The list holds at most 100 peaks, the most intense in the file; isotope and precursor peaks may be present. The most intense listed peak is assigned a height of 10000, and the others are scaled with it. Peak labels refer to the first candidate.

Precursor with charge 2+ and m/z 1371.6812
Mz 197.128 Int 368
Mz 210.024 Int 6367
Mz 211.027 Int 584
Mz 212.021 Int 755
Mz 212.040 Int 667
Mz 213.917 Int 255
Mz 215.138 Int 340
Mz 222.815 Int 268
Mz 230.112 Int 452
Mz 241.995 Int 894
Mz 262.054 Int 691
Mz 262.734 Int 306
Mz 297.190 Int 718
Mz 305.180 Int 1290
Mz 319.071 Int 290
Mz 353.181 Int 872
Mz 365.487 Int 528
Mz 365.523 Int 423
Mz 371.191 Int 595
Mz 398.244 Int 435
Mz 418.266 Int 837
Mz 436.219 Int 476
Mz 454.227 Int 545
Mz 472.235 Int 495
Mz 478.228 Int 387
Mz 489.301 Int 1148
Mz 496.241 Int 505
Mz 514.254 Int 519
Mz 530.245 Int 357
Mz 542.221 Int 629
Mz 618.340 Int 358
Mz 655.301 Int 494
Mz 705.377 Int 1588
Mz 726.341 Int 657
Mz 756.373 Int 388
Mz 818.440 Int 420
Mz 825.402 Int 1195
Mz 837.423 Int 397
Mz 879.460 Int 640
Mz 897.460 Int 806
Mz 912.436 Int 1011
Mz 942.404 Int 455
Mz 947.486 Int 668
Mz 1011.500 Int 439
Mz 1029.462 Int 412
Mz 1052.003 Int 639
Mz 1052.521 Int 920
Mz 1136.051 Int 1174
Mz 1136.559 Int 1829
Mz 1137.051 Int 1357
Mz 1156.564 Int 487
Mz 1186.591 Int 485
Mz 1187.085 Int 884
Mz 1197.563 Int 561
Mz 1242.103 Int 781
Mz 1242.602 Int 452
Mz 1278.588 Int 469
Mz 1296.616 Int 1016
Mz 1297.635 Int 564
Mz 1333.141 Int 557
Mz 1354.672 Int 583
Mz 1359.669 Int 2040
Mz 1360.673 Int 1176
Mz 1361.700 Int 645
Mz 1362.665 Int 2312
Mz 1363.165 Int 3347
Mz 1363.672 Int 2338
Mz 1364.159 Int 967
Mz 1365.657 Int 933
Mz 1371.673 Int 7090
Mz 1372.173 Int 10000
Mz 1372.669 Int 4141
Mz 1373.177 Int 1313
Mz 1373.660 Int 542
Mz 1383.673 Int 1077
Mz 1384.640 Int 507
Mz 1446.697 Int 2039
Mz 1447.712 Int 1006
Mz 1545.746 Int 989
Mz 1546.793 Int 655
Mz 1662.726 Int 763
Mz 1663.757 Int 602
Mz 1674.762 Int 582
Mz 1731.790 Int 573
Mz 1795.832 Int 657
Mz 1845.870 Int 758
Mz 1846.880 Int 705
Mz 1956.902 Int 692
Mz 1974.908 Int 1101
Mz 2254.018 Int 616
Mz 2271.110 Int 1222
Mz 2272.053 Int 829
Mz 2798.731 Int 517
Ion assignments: 305.180 [y3 +SAK], 418.266 [y4 +L], 489.301 [y5 +A], 618.340 [y6 +E], 705.377 [y7 +S], 947.486 [y9 +EL], 1359.669 [y12 +PWE], 1446.697 [y13 +S], 1545.746 [y14 +V], 1845.870 [y17 +NGE], 1974.908 [y18 +E], 1052.003 [y19^2+ +K], 2271.110 [y21 +PA], 1136.051 [y21^2+], 1186.591 [y22^2+ +T], 371.191 [b3 +ELQ], 472.235 [b4 +T], 897.460 [b8], 1011.500 [b9 +N], 1197.563 [b11 +GE], 1296.616 [b12 +V], 1383.673 [b13 +S], 1795.832 [b16 +PWE], 2254.018 [b20], 1956.902 [y18-18], 1242.103 [y23-17^2+], 353.181 [b3-18], 454.227 [b4-18], 879.460 [b8-18], 1365.657 [b13-18], 215.138 [a2], 1362.665 [precursor-18^2+], 1371.673 [precursor^2+], 230.112 [int. QT], 297.190 [int. PAK], 542.221 [int. PWEE], 655.301 [int. PWEEL], 1136.559 [y21^2+ isotope], 1137.051 [y21^2+ 2nd isotope], 1187.085 [y22^2+ isotope], 1242.602 [y23-17^2+ isotope], 1360.673 [y12 isotope], 1363.165 [precursor-18^2+ isotope], 1363.672 [precursor-18^2+ 2nd isotope], 1372.173 [precursor^2+ isotope], 1372.669 [precursor^2+ 2nd isotope], 1373.177 [precursor^2+ 3rd isotope], 1447.712 [y13 isotope], 1846.880 [y17 isotope]
Interpretation: ELQTPAKENGEVSPWEELSEALSAK (prob. 99%)
Modifications: none
Elemental formula: C119H188N30O44
Precursor mass error: +3.0 ppm
Share of listed intensity explained: 69%
Bonds covered: 15 of 24
From protein: Coilin (COIL, Q8RWK8)
Residues whose order the peaks leave open: E1-Q3, P5-A6, G10-E11, P14-E16, E17-L18, S23-K25

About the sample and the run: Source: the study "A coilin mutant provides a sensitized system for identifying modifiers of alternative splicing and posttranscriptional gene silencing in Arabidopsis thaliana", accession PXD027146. The biological material was derived from Arabidopsis thaliana. Conditions of this sample: strain: Col-0; material: seedlings; time: 2 weeks old. The protease here was trypsin. The instrument in this experiment was Q Exactive; ions were fragmented by HCD.